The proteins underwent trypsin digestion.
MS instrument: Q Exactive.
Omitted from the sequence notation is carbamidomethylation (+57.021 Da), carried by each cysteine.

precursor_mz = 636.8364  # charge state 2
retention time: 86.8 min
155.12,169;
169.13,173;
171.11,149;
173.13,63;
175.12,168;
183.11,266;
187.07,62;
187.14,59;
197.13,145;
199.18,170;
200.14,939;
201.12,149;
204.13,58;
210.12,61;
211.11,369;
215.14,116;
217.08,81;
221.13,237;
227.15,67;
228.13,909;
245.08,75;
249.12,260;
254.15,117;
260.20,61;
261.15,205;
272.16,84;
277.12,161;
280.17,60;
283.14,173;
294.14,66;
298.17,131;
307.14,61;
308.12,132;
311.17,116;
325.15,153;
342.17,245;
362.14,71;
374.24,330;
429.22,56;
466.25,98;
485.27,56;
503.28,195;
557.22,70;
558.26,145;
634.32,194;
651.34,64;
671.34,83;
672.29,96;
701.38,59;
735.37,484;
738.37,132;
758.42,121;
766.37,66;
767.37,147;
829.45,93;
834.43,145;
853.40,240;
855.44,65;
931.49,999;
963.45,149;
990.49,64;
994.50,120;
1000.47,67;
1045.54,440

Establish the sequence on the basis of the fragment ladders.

The neutral mass of the precursor (m/z 636.8364, 2+) is 1271.658 Da.

y series | from C-terminus | start H2O + H+ (19.018):
y2 204.13: +185.11 = a gap that could be G + K
y3 261.15: +57.02 = G
y4 374.24: +113.09 = L/I
y5 503.28: +129.04 = E
y6 634.32: +131.04 = M
y7 735.37: +101.05 = T
y8 834.43: +99.06 = V
y9 931.49: +97.06 = P
y10 1045.54: +114.05 = N
Last y ion to MH+: 227.13 = a gap that could be A + R, or L/I + N, or Q + V

Beginning at a proton (1.007), read the b ions from the N-terminus:
b2 228.13: +227.12 = a gap that could be A + R, or L/I + N, or Q + V
b3 342.17: +114.04 = N

Putting the steps together: {227.12}NPVTMELG{185.11}. This is not a full sequence. L stands for leucine or isoleucine, which have the same mass.

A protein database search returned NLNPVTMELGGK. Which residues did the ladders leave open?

227.12: NL, 227.127 by calculation
185.11: GK, 185.116 by calculation
The peptide's calculated mass is 1271.654 Da.

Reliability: 99%
Peak annotations: y2 204.13; y3 261.15; y4 374.24; y5 503.28; y6 634.32; y7 735.37; y8 834.43; y9 931.49; y9 2+ 466.25; y10 1045.54; b2 228.13; b3 342.17; y5-H2O 485.27; b2-H2O 210.12; b2-NH3 211.11; b3-NH3 325.15; b9-H2O 994.50; a2 200.14; internal PV-CO 169.13; internal VT-CO 173.13; internal VT-H2O 183.11; internal PV 197.13; internal VT 201.12; internal PVT-H2O 280.17; internal PVT 298.17; internal NPV 311.17; internal TME 362.14; internal PVTME 558.26; internal PVTMEL 671.34
Apparently also in the isolation window: GLTFDSGGYNIK, 2+, precursor 636.32. Ions: b2 171.11; y2 260.20; y6 651.34; y7 738.37; y8 853.40; y9 1000.47